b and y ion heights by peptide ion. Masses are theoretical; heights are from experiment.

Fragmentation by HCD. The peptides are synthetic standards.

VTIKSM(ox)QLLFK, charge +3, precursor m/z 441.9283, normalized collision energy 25
1. 147.113 / 7 <y1>
2. 201.123 / 16 <b2>
3. 294.181 / 11 <y2>
4. 402.718 / 1 <b7^2>
5. 407.265 / 6 <y3>
6. 442.302 / 1 <b4>
7. 505.789 / 38 <y8^2>
8. 520.349 / 3 <y4>
9. 562.331 / 74 <y9^2>
10. 612.855 / 100 <y10^2>
11. 648.408 / 2 <y5>
12. 795.443 / 1 <y6>
13. 804.428 / 1 <b7>
14. 882.475 / 15 <y7>
15. 1010.570 / 5 <y8>

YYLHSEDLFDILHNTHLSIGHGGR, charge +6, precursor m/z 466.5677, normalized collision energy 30
1. 175.119 / 9 <y1>
2. 213.614 / 23 <y4^2>
3. 242.125 / 18 <y5^2>
4. 289.162 / 50 <y3>
5. 298.667 / 12 <y6^2>
6. 327.134 / 4 <b2>
7. 342.183 / 26 <y7^2>
8. 383.535 / 3 <y11^3>
9. 398.725 / 21 <y8^2>
10. 426.221 / 24 <y4>
11. 429.222 / 86 <y12^3>
12. 454.693 / 3 <b7^2>
13. 466.916 / 58 <y13^3>
14. 467.254 / 81 <y9^2>
15. 483.242 / 100 <y5>
16. 504.611 / 19 <y14^3>
17. 517.778 / 10 <y10^2>
18. 542.953 / 50 <y15^3>
19. 574.800 / 45 <y11^2>
20. 577.277 / 3 <b4>
21. 591.976 / 25 <y16^3>
22. 596.326 / 37 <y6>
23. 643.329 / 61 <y12^2>
24. 683.358 / 96 <y7>
25. 699.871 / 35 <y13^2>
26. 756.413 / 4 <y14^2>
27. 796.442 / 29 <y8>
28. 813.927 / 7 <y15^2>
29. 908.378 / 19 <b7>
30. 933.501 / 12 <y9>
31. 1021.463 / 13 <b8>
32. 1034.549 / 11 <y10>
33. 1148.592 / 4 <y11>
34. 1283.558 / 6 <b10>

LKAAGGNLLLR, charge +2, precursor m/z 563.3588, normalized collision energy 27
1. 175.119 / 3 <y1>
2. 242.186 / 24 <b2>
3. 288.203 / 2 <y2>
4. 313.223 / 8 <b3>
5. 384.261 / 4 <b4>
6. 401.287 / 1 <y3>
7. 498.303 / 2 <b6>
8. 506.817 / 32 <y10^2>
9. 628.414 / 1 <y5>
10. 685.436 / 5 <y6>
11. 742.457 / 24 <y7>
12. 813.494 / 28 <y8>
13. 884.531 / 100 <y9>
14. 1012.626 / 1 <y10>

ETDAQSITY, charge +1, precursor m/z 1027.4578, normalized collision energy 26
1. 231.098 / 8 <b2>
2. 283.129 / 23 <y2>
3. 346.124 / 26 <b3>
4. 396.213 / 3 <y3>
5. 417.162 / 54 <b4>
6. 483.245 / 9 <y4>
7. 545.220 / 95 <b5>
8. 611.304 / 22 <y5>
9. 632.252 / 100 <b6>
10. 745.336 / 65 <b7>
11. 846.384 / 38 <b8>

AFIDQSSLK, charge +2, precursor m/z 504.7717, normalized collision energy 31
1. 147.113 / 6 <y1>
2. 219.113 / 39 <b2>
3. 260.197 / 4 <y2>
4. 332.197 / 2 <b3>
5. 347.229 / 6 <y3>
6. 395.719 / 7 <y7^2>
7. 434.261 / 9 <y4>
8. 469.253 / 3 <y8^2>
9. 562.320 / 17 <y5>
10. 677.346 / 77 <y6>
11. 790.430 / 100 <y7>
12. 937.499 / 4 <y8>

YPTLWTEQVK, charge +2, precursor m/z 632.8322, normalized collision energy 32
1. 147.113 / 42 <y1>
2. 246.181 / 16 <y2>
3. 261.123 / 43 <b2>
4. 362.171 / 25 <b3>
5. 374.240 / 21 <y3>
6. 395.708 / 3 <y6^2>
7. 475.255 / 7 <b4>
8. 503.282 / 16 <y4>
9. 551.301 / 79 <y9^2>
10. 604.330 / 52 <y5>
11. 661.334 / 4 <b5>
12. 762.382 / 2 <b6>
13. 790.409 / 100 <y6>
14. 891.425 / 5 <b7>
15. 903.493 / 59 <y7>
16. 1004.541 / 74 <y8>
17. 1019.483 / 9 <b8>
18. 1101.594 / 20 <y9>

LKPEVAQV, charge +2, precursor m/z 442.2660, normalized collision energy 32
1. 118.086 / 100 <y1>
2. 242.186 / 59 <b2>
3. 246.145 / 29 <y2>
4. 284.179 / 6 <b5^2>
5. 317.182 / 8 <y3>
6. 319.697 / 12 <b6^2>
7. 383.727 / 6 <b7^2>
8. 416.250 / 8 <y4>
9. 468.282 / 10 <b4>
10. 545.293 / 6 <y5>
11. 567.350 / 37 <b5>
12. 638.387 / 49 <b6>
13. 642.346 / 53 <y6>
14. 766.446 / 24 <b7>
15. 770.441 / 18 <y7>

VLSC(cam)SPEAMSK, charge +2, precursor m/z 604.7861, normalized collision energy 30
1. 147.113 / 2 <y1>
2. 213.160 / 32 <b2>
3. 234.145 / 8 <y2>
4. 300.192 / 5 <b3>
5. 331.663 / 2 <y6^2>
6. 365.185 / 6 <y3>
7. 436.222 / 8 <y4>
8. 455.194 / 5 <y8^2>
9. 498.710 / 4 <y9^2>
10. 555.252 / 5 <y10^2>
11. 565.265 / 2 <y5>
12. 644.307 / 1 <b6>
13. 662.318 / 34 <y6>
14. 749.350 / 34 <y7>
15. 909.380 / 20 <y8>
16. 996.412 / 100 <y9>
17. 1109.497 / 7 <y10>

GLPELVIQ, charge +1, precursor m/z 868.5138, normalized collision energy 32
1. 147.076 / 23 <y1>
2. 171.113 / 1 <b2>
3. 260.160 / 32 <y2>
4. 268.166 / 5 <b3>
5. 359.229 / 5 <y3>
6. 397.208 / 53 <b4>
7. 472.313 / 6 <y4>
8. 510.292 / 100 <b5>
9. 609.361 / 99 <b6>
10. 698.408 / 28 <y6>
11. 722.445 / 9 <b7>

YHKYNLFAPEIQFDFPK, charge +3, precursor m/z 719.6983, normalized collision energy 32
1. 147.113 / 15 <y1>
2. 244.166 / 52 <y2>
3. 301.130 / 44 <b2>
4. 391.234 / 30 <y3>
5. 410.211 / 4 <b6^2>
6. 429.224 / 12 <b3>
7. 447.740 / 7 <y7^2>
8. 483.745 / 11 <b7^2>
9. 506.261 / 18 <y4>
10. 519.264 / 8 <b8^2>
11. 560.787 / 78 <y9^2>
12. 592.288 / 7 <b4>
13. 596.306 / 7 <y10^2>
14. 632.311 / 6 <b10^2>
15. 653.329 / 33 <y5>
16. 706.331 / 11 <b5>
17. 752.883 / 2 <b12^2>
18. 781.388 / 43 <y6>
19. 819.415 / 16 <b6>
20. 894.472 / 50 <y7>
21. 966.483 / 15 <b7>
22. 1023.515 / 31 <y8>
23. 1037.520 / 32 <b8>
24. 1120.567 / 100 <y9>
25. 1191.604 / 21 <y10>
26. 1263.616 / 2 <b10>
27. 1338.673 / 4 <y11>

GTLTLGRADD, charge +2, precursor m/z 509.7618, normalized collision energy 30
1. 134.045 / 3 <y1>
2. 159.076 / 13 <b2>
3. 249.072 / 3 <y2>
4. 267.119 / 2 <y5^2>
5. 272.160 / 5 <b3>
6. 323.661 / 4 <y6^2>
7. 373.208 / 14 <b4>
8. 374.185 / 2 <y7^2>
9. 430.727 / 4 <y8^2>
10. 476.210 / 5 <y4>
11. 533.231 / 91 <y5>
12. 646.315 / 75 <y6>
13. 699.415 / 4 <b7>
14. 747.363 / 100 <y7>
15. 770.452 / 2 <b8>
16. 860.447 / 23 <y8>
17. 885.479 / 1 <b9>

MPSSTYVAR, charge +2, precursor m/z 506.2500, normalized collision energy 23
1. 175.119 / 2 <y1>
2. 229.101 / 12 <b2>
3. 246.156 / 2 <y2>
4. 305.171 / 2 <y5^2>
5. 316.133 / 5 <b3>
6. 345.224 / 3 <y3>
7. 403.165 / 2 <b4>
8. 440.730 / 100 <y8^2>
9. 504.212 / 2 <b5>
10. 508.288 / 6 <y4>
11. 609.336 / 6 <y5>
12. 696.367 / 13 <y6>
13. 783.400 / 42 <y7>
14. 880.452 / 53 <y8>

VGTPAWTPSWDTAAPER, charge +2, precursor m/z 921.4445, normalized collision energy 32
1. 175.119 / 4 <y1>
2. 258.145 / 3 <b3>
3. 401.214 / 17 <y3>
4. 426.235 / 5 <b5>
5. 472.251 / 6 <y4>
6. 543.289 / 3 <y5>
7. 565.267 / 7 <y10^2>
8. 612.314 / 4 <b6>
9. 615.791 / 3 <y11^2>
10. 644.336 / 14 <y6>
11. 713.362 / 4 <b7>
12. 759.363 / 6 <y7>
13. 792.876 / 15 <y14^2>
14. 945.442 / 4 <y8>
15. 1032.474 / 5 <y9>
16. 1129.527 / 100 <y10>
17. 1230.575 / 36 <y11>
18. 1416.654 / 14 <y12>
19. 1487.691 / 4 <y13>
20. 1584.744 / 2 <y14>

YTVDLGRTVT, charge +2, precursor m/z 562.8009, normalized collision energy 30
1. 120.066 / 16 <y1>
2. 219.134 / 3 <y2>
3. 265.118 / 61 <b2>
4. 323.698 / 1 <y6^2>
5. 364.187 / 1 <b3>
6. 430.745 / 5 <y8^2>
7. 453.738 / 6 <b8^2>
8. 476.283 / 3 <y4>
9. 479.214 / 12 <b4>
10. 481.269 / 1 <y9^2>
11. 503.272 / 4 <b9^2>
12. 533.304 / 52 <y5>
13. 592.298 / 1 <b5>
14. 646.388 / 55 <y6>
15. 761.415 / 99 <y7>
16. 805.420 / 3 <b7>
17. 860.484 / 100 <y8>
18. 906.468 / 12 <b8>
19. 961.531 / 26 <y9>
20. 1005.536 / 6 <b9>